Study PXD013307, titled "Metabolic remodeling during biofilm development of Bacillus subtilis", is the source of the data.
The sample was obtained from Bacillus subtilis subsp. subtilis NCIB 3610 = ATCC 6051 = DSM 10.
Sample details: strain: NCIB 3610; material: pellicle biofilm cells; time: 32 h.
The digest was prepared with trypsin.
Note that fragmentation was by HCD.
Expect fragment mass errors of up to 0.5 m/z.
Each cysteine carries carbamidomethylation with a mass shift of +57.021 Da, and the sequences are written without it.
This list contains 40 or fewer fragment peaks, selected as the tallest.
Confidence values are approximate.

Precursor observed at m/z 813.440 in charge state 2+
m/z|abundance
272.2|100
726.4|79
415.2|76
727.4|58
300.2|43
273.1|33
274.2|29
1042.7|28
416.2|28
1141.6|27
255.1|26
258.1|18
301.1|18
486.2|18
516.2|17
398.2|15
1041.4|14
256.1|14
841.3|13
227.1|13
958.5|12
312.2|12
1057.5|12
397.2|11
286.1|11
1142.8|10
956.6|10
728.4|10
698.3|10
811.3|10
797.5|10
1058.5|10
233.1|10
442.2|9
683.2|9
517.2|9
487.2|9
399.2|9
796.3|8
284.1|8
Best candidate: WIWVDSIPLTPNGK, high
PTMs: none; Formula: C78H116N18O20; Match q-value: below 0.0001; Precursor neutral mass: 1624.865 Da; Stretches of unproven order: W1-I2, D5-I7, P8-L9, P11-K14
Fragment matches: 415.2 y4, 516.2 y5, 726.4 y7, 1041.4 y10, 300.2 b2, 486.2 b3, 397.2 y4-H2O, 398.2 y4-NH3, 272.2 a2, 416.2 y4 isotope